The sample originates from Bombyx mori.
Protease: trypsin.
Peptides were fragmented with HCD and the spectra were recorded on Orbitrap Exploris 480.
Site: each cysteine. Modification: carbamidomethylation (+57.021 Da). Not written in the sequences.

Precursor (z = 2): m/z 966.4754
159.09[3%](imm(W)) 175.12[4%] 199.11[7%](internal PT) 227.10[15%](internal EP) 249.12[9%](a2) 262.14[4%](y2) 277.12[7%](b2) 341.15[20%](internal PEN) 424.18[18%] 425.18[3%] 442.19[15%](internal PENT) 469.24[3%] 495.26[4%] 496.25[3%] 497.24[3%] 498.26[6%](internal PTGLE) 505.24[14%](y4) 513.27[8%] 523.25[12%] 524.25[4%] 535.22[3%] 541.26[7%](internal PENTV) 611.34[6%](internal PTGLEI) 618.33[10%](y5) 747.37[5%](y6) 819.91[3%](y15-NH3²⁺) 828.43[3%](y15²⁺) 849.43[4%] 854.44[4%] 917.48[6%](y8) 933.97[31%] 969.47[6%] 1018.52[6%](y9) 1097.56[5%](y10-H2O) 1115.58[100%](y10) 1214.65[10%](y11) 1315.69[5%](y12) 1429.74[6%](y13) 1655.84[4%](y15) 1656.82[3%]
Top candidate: FEPENTVPTGLEIGWDK (99%)
Modifications: none; Mass error: +2.6 ppm; Matched intensity: 71%; Bond coverage: 11 of 16; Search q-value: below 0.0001; Measured neutral mass: 1930.936 Da; Order not fixed by the main ion series: F1-E2, P3-E4, G10-L11, G14-W15, D16-K17